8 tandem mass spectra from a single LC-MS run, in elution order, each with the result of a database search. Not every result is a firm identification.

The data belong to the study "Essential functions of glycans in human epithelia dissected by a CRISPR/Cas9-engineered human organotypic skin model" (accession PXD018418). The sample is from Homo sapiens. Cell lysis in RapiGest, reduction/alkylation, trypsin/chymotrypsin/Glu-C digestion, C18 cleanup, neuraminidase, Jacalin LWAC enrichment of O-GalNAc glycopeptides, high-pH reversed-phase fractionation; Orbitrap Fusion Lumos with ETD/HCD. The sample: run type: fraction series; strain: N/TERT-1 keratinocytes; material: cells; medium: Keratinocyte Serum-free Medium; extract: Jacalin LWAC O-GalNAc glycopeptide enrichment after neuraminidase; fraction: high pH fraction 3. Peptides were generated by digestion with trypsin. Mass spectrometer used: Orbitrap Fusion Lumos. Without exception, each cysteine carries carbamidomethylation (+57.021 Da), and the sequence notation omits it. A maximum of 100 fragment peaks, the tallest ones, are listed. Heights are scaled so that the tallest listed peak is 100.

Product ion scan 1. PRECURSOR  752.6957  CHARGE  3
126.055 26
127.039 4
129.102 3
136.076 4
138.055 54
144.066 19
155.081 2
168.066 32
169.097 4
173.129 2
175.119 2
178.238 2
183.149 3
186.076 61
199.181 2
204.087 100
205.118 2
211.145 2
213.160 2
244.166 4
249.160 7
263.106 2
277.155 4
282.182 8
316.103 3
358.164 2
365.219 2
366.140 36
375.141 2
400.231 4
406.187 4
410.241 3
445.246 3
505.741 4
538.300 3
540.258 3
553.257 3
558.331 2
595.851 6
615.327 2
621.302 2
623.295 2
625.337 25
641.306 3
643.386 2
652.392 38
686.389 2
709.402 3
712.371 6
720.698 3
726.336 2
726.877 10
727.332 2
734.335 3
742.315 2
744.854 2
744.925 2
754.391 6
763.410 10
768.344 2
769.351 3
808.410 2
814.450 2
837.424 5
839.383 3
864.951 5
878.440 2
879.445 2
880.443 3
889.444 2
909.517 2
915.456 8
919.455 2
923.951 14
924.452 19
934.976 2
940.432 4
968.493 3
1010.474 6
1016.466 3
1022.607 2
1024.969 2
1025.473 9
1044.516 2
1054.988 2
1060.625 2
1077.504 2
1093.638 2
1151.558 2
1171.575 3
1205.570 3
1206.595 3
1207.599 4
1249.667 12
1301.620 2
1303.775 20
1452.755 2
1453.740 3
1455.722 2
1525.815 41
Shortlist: {"YLPALQQPQS[Glycan:O-HexNAc2Hex2]PARG": "strong"}
Taxon: Homo sapiens; Measured neutral mass: 2255.065 Da
Ions assigned:
- 136.08: Imm-Y
- 138.06: oxonium HexNAc fragment
- 144.07: oxonium HexNAc fragment
- 168.07: oxonium HexNAc-2H2O
- 169.10: internal-PA
- 183.15: internal-LP-CO
- 186.08: oxonium HexNAc-H2O
- 204.09: oxonium HexNAc
- 211.15: internal-LP
- 249.16: a2
- 277.16: b2
- 282.18: internal-LPA
- 366.14: oxonium HexHexNAc
- 400.23: y4
- 410.24: internal-PALQ
- 445.25: b4
- 538.30: internal-PALQQ
- 558.33: b5
- 615.33: y6
- 625.34: y12(2+)
- 686.39: b6
- 712.37: y7
- 763.41: Y0(2+)
- 814.45: b7
- 864.95: Y1(2+)
- 968.49: y9
- 1249.67: y12
- 1525.82: Y0

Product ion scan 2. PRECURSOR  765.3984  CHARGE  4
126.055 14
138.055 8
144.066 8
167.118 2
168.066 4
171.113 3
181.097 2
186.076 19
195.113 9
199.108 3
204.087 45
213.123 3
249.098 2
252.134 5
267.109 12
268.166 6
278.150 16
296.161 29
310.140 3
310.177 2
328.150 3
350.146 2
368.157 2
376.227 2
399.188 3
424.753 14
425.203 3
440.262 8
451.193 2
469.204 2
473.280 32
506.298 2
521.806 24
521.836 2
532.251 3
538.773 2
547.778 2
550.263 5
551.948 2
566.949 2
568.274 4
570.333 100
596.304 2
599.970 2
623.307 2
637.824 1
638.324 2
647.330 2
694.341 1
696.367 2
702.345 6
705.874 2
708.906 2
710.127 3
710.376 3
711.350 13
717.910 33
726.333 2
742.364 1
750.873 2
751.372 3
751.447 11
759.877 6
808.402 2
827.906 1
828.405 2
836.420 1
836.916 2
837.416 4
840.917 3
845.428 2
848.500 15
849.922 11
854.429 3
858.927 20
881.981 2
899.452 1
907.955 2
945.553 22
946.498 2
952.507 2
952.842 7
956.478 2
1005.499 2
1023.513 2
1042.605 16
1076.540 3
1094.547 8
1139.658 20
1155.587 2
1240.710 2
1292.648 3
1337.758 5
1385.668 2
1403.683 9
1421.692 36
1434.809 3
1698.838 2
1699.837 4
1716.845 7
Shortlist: {"EHTTVKPTEAPTEPPTPPPPPTIPPAR, carrying O-linked sugar of composition HexNAc1 (+203.079 Da) at an undetermined site": "strong"}
Measured neutral mass: 3057.564 Da
Ions assigned:
- 138.06: oxonium HexNAc fragment
- 144.07: oxonium HexNAc fragment
- 167.12: internal-PP-CO
- 168.07: oxonium HexNAc-2H2O
- 171.11: internal-PT-CO
- 181.10: internal-PT-H2O
- 186.08: oxonium HexNAc-H2O
- 195.11: internal-PP
- 199.11: internal-PT
- 204.09: oxonium HexNAc
- 249.10: b2-H2O
- 267.11: b2
- 278.15: internal-PPT-H2O
- 296.16: internal-PPT
- 310.14: internal-PTE-H2O
- 328.15: internal-PTE
- 350.15: b3-H2O
- 368.16: b3
- 376.23: y7(2+)
- 399.19: internal-PTEA
- 424.75: y8(2+)
- 425.20: internal-PTEP
- 440.26: y4
- 451.19: b4-H2O
- 469.20: b4
- 473.28: y9(2+)
- 506.30: internal-PPPTI
- 521.81: y10(2+)
- 538.77: b10-H2O(2+)
- 547.78: b10(2+)
- 550.26: b5-H2O
- 568.27: b5
- 570.33: y11(2+)
- 596.30: b11(2+)
- 623.31: internal-PTEPPT
- 637.82: b12-H2O(2+)
- 638.32: b12-H2O(2+)+i
- 696.37: b6
- 708.91: y14-H2O(2+)
- 711.35: b13(2+)
- 717.91: y14(2+)
- 750.87: b14-H2O(2+)
- 751.37: b14-H2O(2+)+i
- 751.45: y7
- 759.88: b14(2+)
- 808.40: b15(2+)
- 848.50: y8
- 849.92: b16-H2O(2+)
- 858.93: b16(2+)
- 945.55: y9
- 952.51: Y0(3+)
- 952.84: Y0(3+)+i
- 1005.50: b9-H2O
- 1023.51: b9
- 1042.61: y10
- 1076.54: b10-H2O
- 1094.55: b10
- 1139.66: y11
- 1240.71: y12
- 1292.65: b12
- 1337.76: y13
- 1403.68: b13-H2O
- 1421.69: b13
- 1434.81: y14
- 1698.84: b16-H2O
- 1716.85: b16

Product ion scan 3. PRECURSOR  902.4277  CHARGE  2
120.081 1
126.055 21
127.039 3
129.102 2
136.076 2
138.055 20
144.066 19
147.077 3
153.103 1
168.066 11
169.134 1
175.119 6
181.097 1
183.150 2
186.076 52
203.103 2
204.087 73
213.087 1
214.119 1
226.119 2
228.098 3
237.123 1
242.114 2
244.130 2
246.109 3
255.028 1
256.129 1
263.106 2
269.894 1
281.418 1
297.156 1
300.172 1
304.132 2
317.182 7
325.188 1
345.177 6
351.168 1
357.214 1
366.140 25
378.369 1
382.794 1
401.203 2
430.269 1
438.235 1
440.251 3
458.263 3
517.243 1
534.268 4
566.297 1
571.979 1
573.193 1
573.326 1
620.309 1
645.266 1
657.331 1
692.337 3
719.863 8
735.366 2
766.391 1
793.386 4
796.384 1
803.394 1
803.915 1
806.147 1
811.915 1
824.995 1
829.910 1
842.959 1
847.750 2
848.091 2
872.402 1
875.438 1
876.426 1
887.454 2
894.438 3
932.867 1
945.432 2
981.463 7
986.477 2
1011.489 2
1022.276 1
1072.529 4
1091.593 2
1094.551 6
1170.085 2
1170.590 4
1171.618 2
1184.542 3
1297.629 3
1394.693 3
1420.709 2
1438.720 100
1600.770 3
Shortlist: {"TSGVLSTTGTPFDR with O-linked sugar of composition HexNAc1Hex1 (+365.132 Da); the site is not settled": "strong"}
Measured neutral mass: 1802.841 Da
Ions assigned:
- 120.08: Imm-F
- 138.06: oxonium HexNAc fragment
- 144.07: oxonium HexNAc fragment
- 168.07: oxonium HexNAc-2H2O
- 175.12: y1
- 186.08: oxonium HexNAc-H2O
- 203.10: internal-TT
- 204.09: oxonium HexNAc
- 226.12: internal-SGV-H2O
- 228.10: b3-H2O
- 244.13: internal-SGV
- 246.11: b3
- 256.13: internal-GTP
- 317.18: a4
- 345.18: b4
- 357.21: internal-SGVL
- 366.14: oxonium HexHexNAc
- 430.27: a5
- 440.25: b5-H2O
- 458.26: b5
- 517.24: y4-NH3
- 534.27: y4
- 692.34: y6
- 719.86: Y0(2+)
- 793.39: y7
- 876.43: y8-H2O
- 887.45: b10-H2O
- 894.44: y8
- 981.46: y9
- 1094.55: y10
- 1438.72: Y0

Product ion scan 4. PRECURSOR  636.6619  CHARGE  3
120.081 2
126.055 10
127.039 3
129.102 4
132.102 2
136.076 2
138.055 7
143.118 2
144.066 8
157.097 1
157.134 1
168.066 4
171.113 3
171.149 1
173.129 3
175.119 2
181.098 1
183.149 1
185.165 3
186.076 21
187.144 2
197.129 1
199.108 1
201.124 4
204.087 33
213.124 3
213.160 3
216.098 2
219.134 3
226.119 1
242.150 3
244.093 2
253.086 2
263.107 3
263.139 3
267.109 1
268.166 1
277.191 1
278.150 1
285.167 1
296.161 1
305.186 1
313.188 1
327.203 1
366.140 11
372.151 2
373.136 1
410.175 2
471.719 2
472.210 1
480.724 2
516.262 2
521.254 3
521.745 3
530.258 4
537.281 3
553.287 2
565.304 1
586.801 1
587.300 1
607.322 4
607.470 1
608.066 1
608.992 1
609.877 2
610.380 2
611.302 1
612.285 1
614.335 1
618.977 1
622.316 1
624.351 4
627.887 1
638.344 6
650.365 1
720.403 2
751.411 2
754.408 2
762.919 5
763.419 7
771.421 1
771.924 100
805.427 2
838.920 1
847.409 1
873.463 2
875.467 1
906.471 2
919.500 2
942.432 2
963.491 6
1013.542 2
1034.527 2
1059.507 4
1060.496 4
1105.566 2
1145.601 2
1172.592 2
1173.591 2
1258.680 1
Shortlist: {"QRLPEPATLGFSAR plus O-linked sugar of composition HexNAc1Hex1 (+365.132 Da), site not determined": "strong"}
Measured neutral mass: 1906.964 Da
Ions assigned:
- 120.08: Imm-F
- 138.06: oxonium HexNAc fragment
- 143.12: internal-LG-CO
- 144.07: oxonium HexNAc fragment
- 168.07: oxonium HexNAc-2H2O
- 171.11: internal-LG
- 175.12: y1
- 186.08: oxonium HexNAc-H2O
- 204.09: oxonium HexNAc
- 285.17: b2
- 366.14: oxonium HexHexNAc
- 516.26: y10-NH3(2+)
- 537.28: y5
- 607.32: b5-NH3
- 624.35: b5
- 650.37: y6
- 751.41: y7
- 771.92: Y0(2+)
- 805.43: y8-NH3
- 873.46: Y1(2+)
- 875.47: b8-H2O
- 919.50: y9
- 1145.60: y11
- 1258.68: y12

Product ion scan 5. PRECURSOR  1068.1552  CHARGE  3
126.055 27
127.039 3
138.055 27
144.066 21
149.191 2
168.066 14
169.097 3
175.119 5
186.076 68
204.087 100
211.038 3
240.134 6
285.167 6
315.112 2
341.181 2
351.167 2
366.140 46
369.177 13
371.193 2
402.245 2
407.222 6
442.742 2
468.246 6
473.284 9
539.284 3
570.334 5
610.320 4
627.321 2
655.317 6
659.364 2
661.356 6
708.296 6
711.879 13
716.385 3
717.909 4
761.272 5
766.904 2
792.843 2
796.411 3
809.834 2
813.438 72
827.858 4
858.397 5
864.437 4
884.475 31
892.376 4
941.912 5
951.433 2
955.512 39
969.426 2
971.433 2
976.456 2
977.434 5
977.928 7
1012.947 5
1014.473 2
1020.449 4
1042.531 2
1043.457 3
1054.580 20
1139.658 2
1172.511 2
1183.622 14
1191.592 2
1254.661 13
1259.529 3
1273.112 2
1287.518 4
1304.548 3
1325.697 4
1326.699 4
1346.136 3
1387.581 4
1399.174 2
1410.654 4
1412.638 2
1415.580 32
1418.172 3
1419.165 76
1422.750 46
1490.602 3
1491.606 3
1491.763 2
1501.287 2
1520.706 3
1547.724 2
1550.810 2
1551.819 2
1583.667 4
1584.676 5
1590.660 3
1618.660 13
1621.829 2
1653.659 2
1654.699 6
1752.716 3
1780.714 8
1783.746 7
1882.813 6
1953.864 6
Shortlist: {"GARPSGEPGCSCAQPAAEVAAPGWAQVR, carrying O-linked sugar of composition HexNAc1Hex1 (+365.132 Da) at an undetermined site": "strong"}
Measured neutral mass: 3201.444 Da
Ions assigned:
- 138.06: oxonium HexNAc fragment
- 144.07: oxonium HexNAc fragment
- 168.07: oxonium HexNAc-2H2O
- 169.10: internal-PA
- 175.12: y1
- 186.08: oxonium HexNAc-H2O
- 204.09: oxonium HexNAc
- 240.13: internal-PAA
- 285.17: b3
- 315.11: internal-PGC
- 366.14: oxonium HexHexNAc
- 369.18: internal-PAAE
- 371.19: internal-AAEV
- 402.25: y3
- 407.22: y7(2+)
- 442.74: y8(2+)
- 468.25: internal-PAAEV
- 473.28: y4
- 539.28: internal-PAAEVA
- 627.32: a7
- 655.32: b7
- 659.36: y5
- 708.30: b14(2+)
- 711.88: y14(2+)
- 716.39: y6
- 766.90: y15-H2O(2+)
- 796.41: y7-NH3
- 813.44: y7
- 827.86: b17(2+)
- 884.48: y8
- 892.38: b18(2+)
- 941.91: b19(2+)
- 955.51: y9
- 969.43: b10
- 977.43: b20(2+)
- 977.93: b20(2+)+i
- 1012.95: b21(2+)
- 1054.58: y10
- 1183.62: y11
- 1254.66: y12
- 1259.53: a13
- 1287.52: b13
- 1325.70: y13
- 1326.70: y13+i
- 1346.14: y26-H2O(2+)
- 1387.58: a14
- 1415.58: b14
- 1419.17: Y0(2+)
- 1422.75: y14
- 1520.71: Y1(2+)
- 1550.81: y15
- 1551.82: y15+i
- 1583.67: b16
- 1584.68: b16+i
- 1654.70: b17
- 1783.75: b18
- 1882.81: b19
- 1953.86: b20

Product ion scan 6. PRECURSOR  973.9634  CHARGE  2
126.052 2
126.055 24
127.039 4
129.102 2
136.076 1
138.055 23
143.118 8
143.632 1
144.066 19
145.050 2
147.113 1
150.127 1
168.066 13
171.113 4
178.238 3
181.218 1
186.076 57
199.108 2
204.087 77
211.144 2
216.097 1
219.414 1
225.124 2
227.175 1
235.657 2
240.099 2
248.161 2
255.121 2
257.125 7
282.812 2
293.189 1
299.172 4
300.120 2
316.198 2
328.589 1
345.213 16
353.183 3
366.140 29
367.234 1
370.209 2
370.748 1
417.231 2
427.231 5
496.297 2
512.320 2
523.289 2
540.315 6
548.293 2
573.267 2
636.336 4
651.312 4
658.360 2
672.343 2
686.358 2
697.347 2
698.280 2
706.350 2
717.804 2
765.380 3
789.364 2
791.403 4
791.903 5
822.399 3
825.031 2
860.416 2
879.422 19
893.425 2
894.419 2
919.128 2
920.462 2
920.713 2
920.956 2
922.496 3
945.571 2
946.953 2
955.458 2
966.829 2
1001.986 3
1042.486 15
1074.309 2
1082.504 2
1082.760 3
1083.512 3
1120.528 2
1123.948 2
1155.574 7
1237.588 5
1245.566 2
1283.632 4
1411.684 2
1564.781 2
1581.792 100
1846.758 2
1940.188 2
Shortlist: {"GIQQLYGGESGFPTK, carrying O-linked sugar of composition HexNAc1Hex1 (+365.132 Da) at an undetermined site": "strong"}
Measured neutral mass: 1945.912 Da
Ions assigned:
- 129.10: y1-H2O
- 136.08: Imm-Y
- 138.06: oxonium HexNAc fragment
- 143.12: a2
- 144.07: oxonium HexNAc fragment
- 147.11: y1
- 168.07: oxonium HexNAc-2H2O
- 171.11: b2
- 186.08: oxonium HexNAc-H2O
- 199.11: internal-PT
- 204.09: oxonium HexNAc
- 248.16: y2
- 257.13: internal-QQ
- 299.17: b3
- 345.21: y3
- 366.14: oxonium HexHexNAc
- 370.21: internal-IQQ
- 427.23: b4
- 512.32: a5
- 523.29: b5-NH3
- 540.32: b5
- 636.34: y6
- 686.36: b6-NH3
- 697.35: y13-H2O(2+)
- 706.35: y13(2+)
- 765.38: y7
- 791.40: Y0(2+)
- 791.90: Y0(2+)+i
- 822.40: y8
- 879.42: y9
- 1042.49: y10
- 1155.57: y11
- 1237.59: b12
- 1283.63: y12
- 1411.68: y13
- 1581.79: Y0

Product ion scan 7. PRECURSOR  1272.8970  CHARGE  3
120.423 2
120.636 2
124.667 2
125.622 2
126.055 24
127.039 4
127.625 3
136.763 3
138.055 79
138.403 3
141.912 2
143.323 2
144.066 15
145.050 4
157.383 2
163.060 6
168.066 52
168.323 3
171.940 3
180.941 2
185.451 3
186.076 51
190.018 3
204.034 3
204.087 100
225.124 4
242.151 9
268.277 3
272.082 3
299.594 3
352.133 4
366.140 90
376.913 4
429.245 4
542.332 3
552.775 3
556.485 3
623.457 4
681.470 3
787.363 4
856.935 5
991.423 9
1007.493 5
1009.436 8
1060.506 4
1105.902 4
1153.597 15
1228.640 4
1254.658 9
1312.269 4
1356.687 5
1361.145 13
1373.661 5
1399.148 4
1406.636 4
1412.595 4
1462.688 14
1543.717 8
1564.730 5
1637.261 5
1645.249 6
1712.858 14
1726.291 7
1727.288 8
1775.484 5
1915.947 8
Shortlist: no peptide assigned
Measured neutral mass: 3815.669 Da

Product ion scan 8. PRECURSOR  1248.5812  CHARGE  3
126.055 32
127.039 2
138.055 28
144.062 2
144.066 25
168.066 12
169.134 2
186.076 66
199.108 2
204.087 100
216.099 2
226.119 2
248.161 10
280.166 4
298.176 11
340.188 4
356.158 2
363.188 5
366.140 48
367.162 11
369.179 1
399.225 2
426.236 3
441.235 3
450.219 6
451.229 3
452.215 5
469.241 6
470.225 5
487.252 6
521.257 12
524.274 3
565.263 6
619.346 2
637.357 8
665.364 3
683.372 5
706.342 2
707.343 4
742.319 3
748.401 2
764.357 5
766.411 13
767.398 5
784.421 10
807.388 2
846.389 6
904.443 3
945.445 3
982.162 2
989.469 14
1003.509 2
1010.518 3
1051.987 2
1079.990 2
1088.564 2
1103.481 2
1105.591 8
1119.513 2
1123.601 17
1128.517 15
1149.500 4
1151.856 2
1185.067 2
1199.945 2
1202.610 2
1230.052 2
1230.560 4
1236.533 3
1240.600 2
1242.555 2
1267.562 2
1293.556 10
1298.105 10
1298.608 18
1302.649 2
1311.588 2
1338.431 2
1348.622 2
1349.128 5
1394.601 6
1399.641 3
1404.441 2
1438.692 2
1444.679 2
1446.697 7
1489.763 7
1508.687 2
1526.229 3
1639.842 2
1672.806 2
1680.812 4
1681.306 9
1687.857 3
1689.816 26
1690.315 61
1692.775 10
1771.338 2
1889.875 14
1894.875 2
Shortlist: {"QSLGTPVTPELPGPDPTPSLTGSCPQGWASDTK plus O-linked sugar of composition HexNAc1Hex1 (+365.132 Da), site not determined": "strong"}
Measured neutral mass: 3742.722 Da
Ions assigned:
- 138.06: oxonium HexNAc fragment
- 144.07: oxonium HexNAc fragment
- 168.07: oxonium HexNAc-2H2O
- 186.08: oxonium HexNAc-H2O
- 199.11: internal-TP
- 204.09: oxonium HexNAc
- 216.10: b2
- 226.12: internal-PQ
- 248.16: y2
- 280.17: internal-TPV-H2O
- 298.18: internal-TPV
- 340.19: internal-PEL
- 363.19: y3
- 366.14: oxonium HexHexNAc
- 367.16: internal-PGPD
- 369.18: b4-NH3
- 399.23: internal-TPVT
- 441.24: internal-TPEL
- 450.22: y4
- 469.24: b5-H2O
- 470.23: b5-NH3
- 487.25: b5
- 521.26: y5
- 524.27: internal-PVTPE
- 565.26: internal-PGPDPT
- 637.36: internal-PVTPEL
- 665.36: b7-H2O
- 683.37: b7
- 707.34: y6
- 764.36: y7
- 766.41: b8-H2O
- 767.40: b8-NH3
- 784.42: b8
- 846.39: y16(2+)
- 945.45: y18(2+)
- 989.47: y9
- 1010.52: b10
- 1079.99: y21(2+)
- 1105.59: b11-H2O
- 1119.51: y22-H2O(2+)
- 1123.60: b11
- 1128.52: y22(2+)
- 1149.50: y10
- 1185.07: y23(2+)
- 1236.53: y11
- 1293.56: y12
- 1298.11: y25(2+)
- 1298.61: y25(2+)+i
- 1348.62: y26(2+)
- 1394.60: y13
- 1446.70: y28(2+)
- 1489.76: b15
- 1687.86: b17
- 1689.82: Y0(2+)
- 1690.32: Y0(2+)+i
- 1889.88: y18